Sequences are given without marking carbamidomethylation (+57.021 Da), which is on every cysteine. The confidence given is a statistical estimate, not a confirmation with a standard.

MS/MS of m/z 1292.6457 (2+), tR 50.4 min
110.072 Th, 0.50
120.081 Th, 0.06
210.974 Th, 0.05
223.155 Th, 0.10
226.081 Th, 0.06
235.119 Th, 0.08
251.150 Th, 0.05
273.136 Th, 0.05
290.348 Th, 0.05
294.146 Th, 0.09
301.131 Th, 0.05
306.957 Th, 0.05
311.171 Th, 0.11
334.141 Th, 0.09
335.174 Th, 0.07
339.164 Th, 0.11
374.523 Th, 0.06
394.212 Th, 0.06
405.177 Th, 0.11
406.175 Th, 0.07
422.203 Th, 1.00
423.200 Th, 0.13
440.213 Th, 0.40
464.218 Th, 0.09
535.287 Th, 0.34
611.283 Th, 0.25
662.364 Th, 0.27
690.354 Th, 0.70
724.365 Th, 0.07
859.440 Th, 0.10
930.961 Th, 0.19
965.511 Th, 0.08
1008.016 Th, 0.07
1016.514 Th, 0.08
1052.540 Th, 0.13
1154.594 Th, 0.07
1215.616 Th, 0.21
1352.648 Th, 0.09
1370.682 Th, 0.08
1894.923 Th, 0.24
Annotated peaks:
- y3 +GMK, 335.174
- y4 +E, 464.218
- y5 +F, 611.283
- y6 +L, 724.365
- y8 +LQ, 965.511
- y9 +S, 1052.540
- y10 +Y, 1215.616
- y11 +H, 1352.648
- y17, 1894.923
- y18^2+ +H, 1016.514
- b2 +(pyro)-QN, 226.081
- b3 +L, 339.164
- b4 +T, 440.213
- b6 +LH, 690.354
- b17^2+, 930.961
- b4-18, 422.203
- b5-18, 535.287
- a3, 311.171
- a6, 662.364
- internal LH-28, 223.155
- internal HP, 235.119
- internal LH, 251.150
- internal HY-28, 273.136
- internal HY, 301.131
- internal FEG, 334.141
- imm H, 110.072
- imm F, 120.081
Peptide matches:
#1 (pyro)-QNLTLHPASSSLHYSLQLFEGMK: firm
Chemical formula: C116H178N30O35S
Intensity explained: 85%
Bond coverage: 13 of 22
Protein match: Branched-chain-amino-acid aminotransferase, mitochondrial (BCAT2, O15382)
Protein's organism: Homo sapiens
Observed mass: 2583.277 Da

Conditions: This one is from Homo sapiens. Fragmentation method: HCD.